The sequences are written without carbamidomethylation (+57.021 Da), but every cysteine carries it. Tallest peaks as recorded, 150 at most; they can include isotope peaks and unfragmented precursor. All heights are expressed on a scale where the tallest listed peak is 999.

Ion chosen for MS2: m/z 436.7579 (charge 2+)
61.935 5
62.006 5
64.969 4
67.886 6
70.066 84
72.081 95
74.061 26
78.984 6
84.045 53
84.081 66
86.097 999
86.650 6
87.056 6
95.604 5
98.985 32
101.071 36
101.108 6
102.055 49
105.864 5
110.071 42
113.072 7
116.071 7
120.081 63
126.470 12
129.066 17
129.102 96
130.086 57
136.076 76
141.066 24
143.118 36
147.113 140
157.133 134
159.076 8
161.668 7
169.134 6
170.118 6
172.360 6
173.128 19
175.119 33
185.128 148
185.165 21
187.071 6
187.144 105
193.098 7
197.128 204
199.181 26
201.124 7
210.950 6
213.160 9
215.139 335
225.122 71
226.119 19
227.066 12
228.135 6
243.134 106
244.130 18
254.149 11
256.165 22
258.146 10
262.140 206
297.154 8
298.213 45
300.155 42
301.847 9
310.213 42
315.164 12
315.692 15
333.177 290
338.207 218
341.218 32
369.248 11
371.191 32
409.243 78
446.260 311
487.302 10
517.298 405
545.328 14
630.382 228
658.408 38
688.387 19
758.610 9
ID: ELLALADK
Confidence: very high
Lower-ranked matches: none close
Chemical formula: C39H69N9O13; Precursor error: -0.3 ppm; Matched intensity: 76%; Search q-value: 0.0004; Protein: Orotidine 5'-phosphate decarboxylase (SMACR_07225, A0A8S8ZL45); Protein's organism: Sordaria macrospora; Precursor neutral mass: 871.501 Da
Peaks accounted for: 84.045 is immonium E-H2O, 84.081 is immonium K-NH3, 86.097 is immonium L/I, 101.108 is immonium K, 102.055 is a1, 129.102 is y1-H2O, 130.086 is y1-NH3, 147.113 is y1, 157.133 is int. LA-CO, 159.076 is int. AD-CO, 185.128 is int. LA, 187.071 is int. AD, 215.139 is a2, 225.122 is b2-H2O, 243.134 is b2, 244.130 is y2-H2O, 256.165 is int. ALA, 262.140 is y2, 298.213 is int. LLA, 300.155 is int. LAD, 315.164 is y3-H2O, 315.692 is y6^2, 333.177 is y3, 338.207 is b3-H2O, 369.248 is int. LALA, 371.191 is int. ALAD, 409.243 is b4-H2O, 446.260 is y4, 517.298 is y5, 630.382 is y6

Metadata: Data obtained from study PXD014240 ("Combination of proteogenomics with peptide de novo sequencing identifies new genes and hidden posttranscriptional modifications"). Species of origin: Sordaria macrospora. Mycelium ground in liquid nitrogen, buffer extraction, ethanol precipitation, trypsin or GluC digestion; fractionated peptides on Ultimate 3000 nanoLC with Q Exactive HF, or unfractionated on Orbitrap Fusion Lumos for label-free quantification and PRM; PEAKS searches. Sample conditions: strain: R19027 (wild type); genotype: wild type; genome: PRJNA391581; material: mycelium; time: 7 days; medium: BMM liquid medium; method: trypsin digestion, pH 8. enzyme=trypsin.